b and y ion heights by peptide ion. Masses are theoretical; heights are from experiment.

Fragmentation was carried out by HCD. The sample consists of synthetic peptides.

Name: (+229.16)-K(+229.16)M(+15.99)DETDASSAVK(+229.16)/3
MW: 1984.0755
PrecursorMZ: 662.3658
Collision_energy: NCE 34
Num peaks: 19
294.218 9 b1++
367.735 3 b2++
376.276 71 y1+
425.249 72 b3++
475.344 43 y2+
489.770 21 b4++
540.294 13 b5++
546.381 31 y3+
587.428 3 b1+
597.807 100 b6++
633.326 24 b7++
633.413 34 y4+
676.842 21 b8++
755.877 14 b10++
791.482 38 y6+
805.411 7 b11++
906.509 11 y7+
1007.557 5 y8+
1136.600 13 y9+

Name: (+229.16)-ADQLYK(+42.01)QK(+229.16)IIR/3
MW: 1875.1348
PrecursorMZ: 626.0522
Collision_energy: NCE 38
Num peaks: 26
175.119 100 y1+
288.203 13 y2+
301.207 20 b1+
379.776 4 y4++
401.287 10 y3+
416.234 85 b2+
443.805 6 y5++
495.777 3 b6++
528.858 9 y6++
544.293 50 b3+
610.390 14 y7++
657.377 49 b4+
666.932 9 y8++
730.961 45 y9++
738.435 40 b8++
758.545 5 y4+
788.475 15 y10++
794.977 24 b9++
820.440 19 b5+
851.519 25 b10++
886.604 7 y5+
990.546 7 b6+
1056.709 7 y6+
1118.604 3 b7+
1219.772 8 y7+
1332.856 2 y8+

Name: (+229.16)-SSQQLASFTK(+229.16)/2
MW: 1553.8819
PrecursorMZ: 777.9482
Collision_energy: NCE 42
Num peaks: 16
317.202 65 b1+
376.276 61 y1+
404.234 56 b2+
477.323 47 y2+
532.293 73 b3+
624.392 21 y3+
660.351 100 b4+
711.424 34 y4+
773.435 39 b5+
782.461 27 y5+
844.473 27 b6+
895.545 9 y6+
931.505 14 b7+
1023.604 3 y7+
1078.573 2 b8+
1179.621 2 b9+